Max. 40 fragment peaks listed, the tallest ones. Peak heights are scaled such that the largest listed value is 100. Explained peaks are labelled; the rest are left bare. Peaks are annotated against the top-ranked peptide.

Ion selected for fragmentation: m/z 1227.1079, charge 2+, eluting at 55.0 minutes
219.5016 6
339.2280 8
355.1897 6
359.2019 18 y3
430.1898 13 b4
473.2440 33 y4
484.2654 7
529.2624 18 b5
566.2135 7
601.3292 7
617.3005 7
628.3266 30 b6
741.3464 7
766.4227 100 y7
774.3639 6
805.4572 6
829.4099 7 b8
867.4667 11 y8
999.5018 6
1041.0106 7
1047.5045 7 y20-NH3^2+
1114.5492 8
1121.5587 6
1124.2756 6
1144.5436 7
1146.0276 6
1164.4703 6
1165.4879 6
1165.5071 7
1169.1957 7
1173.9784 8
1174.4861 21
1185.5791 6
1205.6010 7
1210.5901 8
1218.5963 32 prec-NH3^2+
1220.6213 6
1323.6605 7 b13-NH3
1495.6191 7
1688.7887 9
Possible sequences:
- VDQSVVNSGNLLNDMTPPVNPSR [90%]
Mods: none
Explained intensity: 57%
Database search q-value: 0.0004
Taxon: Homo sapiens
Order not fixed by the main ion series: V1-S4, N7-S8, G9-M15, P17-V19, P21-R23

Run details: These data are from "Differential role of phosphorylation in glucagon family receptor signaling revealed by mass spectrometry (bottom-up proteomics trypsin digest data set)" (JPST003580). The sample comes from Homo sapiens. Sample details: strain: FreeStyle 293-F; material: cells; treatment: glucagon (1-29); dose: 1 µM; time: 10 min. Digestion enzyme: trypsin.